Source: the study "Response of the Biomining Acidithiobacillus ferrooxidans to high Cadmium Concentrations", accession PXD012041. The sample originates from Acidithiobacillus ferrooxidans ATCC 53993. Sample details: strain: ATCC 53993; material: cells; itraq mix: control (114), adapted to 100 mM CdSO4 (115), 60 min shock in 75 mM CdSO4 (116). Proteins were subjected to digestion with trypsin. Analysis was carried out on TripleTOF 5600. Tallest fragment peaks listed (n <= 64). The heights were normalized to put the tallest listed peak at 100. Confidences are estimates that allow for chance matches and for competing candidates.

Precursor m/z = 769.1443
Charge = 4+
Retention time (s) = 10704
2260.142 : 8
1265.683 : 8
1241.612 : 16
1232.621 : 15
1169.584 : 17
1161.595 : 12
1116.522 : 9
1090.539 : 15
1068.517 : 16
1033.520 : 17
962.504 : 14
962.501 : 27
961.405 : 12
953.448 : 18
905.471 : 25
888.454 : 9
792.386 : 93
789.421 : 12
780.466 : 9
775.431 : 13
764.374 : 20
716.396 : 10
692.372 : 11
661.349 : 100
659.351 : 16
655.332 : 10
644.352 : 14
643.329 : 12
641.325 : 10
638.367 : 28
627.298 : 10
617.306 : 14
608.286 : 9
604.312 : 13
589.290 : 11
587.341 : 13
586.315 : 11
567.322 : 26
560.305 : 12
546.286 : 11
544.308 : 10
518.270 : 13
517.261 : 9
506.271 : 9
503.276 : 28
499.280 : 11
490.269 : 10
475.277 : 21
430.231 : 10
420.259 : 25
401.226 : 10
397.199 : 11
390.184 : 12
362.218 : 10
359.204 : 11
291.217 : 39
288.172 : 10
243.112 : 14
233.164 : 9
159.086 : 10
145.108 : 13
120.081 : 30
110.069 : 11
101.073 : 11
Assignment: (+144.10)-MGGLTGMLGAGAAFLGGQVATDGEEAFEK(+144.10), probability 99%
Modifications: an iTRAQ 4-plex tag on the N-terminus and an iTRAQ 4-plex tag on K29
Elemental formula: C128[13C]6H213N33[15N]2O43S2
Error: +11.1 ppm
Protein: Uncharacterized protein (DN052_13760, A0A2W1KD03)
Location: 34-62
Annotation: 120.08 [immonium F], 145.11 [whole tag], 291.22 [y1], 420.26 [y2], 503.28 [b4], 567.32 [y3], 586.32 [b5-H2O], 638.37 [y4], 643.33 [b6-H2O], 661.35 [b6], 792.39 [b7], 905.47 [b8], 962.50 [b9], 1033.52 [b10], 1068.52 [y8], 1090.54 [b11], 1161.60 [b12], 1232.62 [b13]